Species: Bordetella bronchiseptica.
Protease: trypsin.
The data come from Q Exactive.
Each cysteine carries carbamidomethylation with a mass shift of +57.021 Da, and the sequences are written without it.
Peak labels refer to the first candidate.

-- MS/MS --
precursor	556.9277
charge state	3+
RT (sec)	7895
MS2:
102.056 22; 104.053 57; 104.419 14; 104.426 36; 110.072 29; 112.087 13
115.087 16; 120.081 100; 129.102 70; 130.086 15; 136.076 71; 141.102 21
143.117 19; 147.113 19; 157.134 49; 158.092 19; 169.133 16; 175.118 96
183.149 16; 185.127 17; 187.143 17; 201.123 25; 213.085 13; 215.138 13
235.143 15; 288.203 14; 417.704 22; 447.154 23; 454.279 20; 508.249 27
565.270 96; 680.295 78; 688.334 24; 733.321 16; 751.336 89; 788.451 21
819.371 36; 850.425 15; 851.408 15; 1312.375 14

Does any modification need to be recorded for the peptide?
No reportable modification.

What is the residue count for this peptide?
Its length is 15 residues.

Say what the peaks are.
175.118 [y1]; 508.249 [y4]; 565.270 [y5]; 680.295 [y6]; 751.336 [y7]; 688.334 [b6]; 819.371 [b7]; 158.092 [y1-NH3]; 733.321 [y7-H2O]; 447.154 [DMEA internal]; 102.056 [immonium E]; 104.053 [immonium M]; 112.087 [immonium R-NH3]; 120.081 [immonium F]

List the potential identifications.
{"LKDMEAMVADGGFER": "98%"}